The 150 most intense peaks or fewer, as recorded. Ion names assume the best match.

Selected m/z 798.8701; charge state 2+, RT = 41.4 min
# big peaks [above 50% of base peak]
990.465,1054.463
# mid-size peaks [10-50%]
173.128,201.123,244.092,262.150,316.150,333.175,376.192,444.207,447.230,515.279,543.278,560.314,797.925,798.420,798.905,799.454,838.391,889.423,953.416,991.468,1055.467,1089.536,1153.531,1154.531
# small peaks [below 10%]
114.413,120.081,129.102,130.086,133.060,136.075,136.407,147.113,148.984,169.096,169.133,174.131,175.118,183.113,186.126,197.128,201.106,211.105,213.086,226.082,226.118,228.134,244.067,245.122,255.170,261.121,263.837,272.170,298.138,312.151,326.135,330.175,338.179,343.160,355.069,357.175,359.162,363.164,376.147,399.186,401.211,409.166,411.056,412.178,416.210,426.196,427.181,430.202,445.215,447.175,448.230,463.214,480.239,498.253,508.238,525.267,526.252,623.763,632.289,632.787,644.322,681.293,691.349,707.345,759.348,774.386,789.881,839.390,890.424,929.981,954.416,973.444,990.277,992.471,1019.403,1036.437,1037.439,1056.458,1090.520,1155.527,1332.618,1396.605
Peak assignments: 175.118 y(1) +R | 262.150 y(2) +S | 376.192 y(3) +N | 447.230 y(4) +A | 560.314 y(5) +I | 691.349 y(6) +M | 838.391 y(7) +M(ox) | 953.416 y(8) +D | 1054.463 y(9) +T | 1153.531 y(10) +V | 1396.605 y(12) +DQ | 201.123 b(2) +SL | 316.150 b(3) +D | 444.207 b(4) +Q | 543.278 b(5) +V | 644.322 b(6) +T | 759.348 b(7) +D | 245.122 y(2)-NH3 | 359.162 y(3)-NH3 | 430.202 y(4)-NH3 | 774.386 y(7)-CH4SO | 889.423 y(8)-CH4SO | 990.465 y(9)-CH4SO | 1089.536 y(10)-CH4SO | 632.289 y(11)-H2O 2+ | 1332.618 y(12)-CH4SO | 183.113 b(2)-H2O | 298.138 b(3)-H2O | 426.196 b(4)-H2O | 427.181 b(4)-NH3 | 525.267 b(5)-H2O | 526.252 b(5)-NH3 | 1019.403 b(9)-H2O | 173.128 a(2) | 416.210 a(4) | 515.279 a(5) | 228.134 int. QV | 244.092 int. DQ | 343.160 int. DQV | 357.175 int. LDQ | 174.131 a(2) isotope | 448.230 y(4) isotope | 632.787 y(11)-H2O 2+ isotope | 839.390 y(7) isotope | 890.424 y(8)-CH4SO isotope | 954.416 y(8) isotope | 991.468 y(9)-CH4SO isotope | 992.471 y(9)-CH4SO 2nd isotope | 1055.467 y(9) isotope | 1154.531 y(10) isotope | 1155.527 y(10) 2nd isotope
Peptide: SLDQVTDM(ox)MIANSR [moderate]; SLDQVTDMM(ox)IANSR [very weak]
Neutral mass: 1595.726 Da

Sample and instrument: The analysed material came from Homo sapiens. The proteins underwent trypsin digestion. Precursors were fragmented using HCD.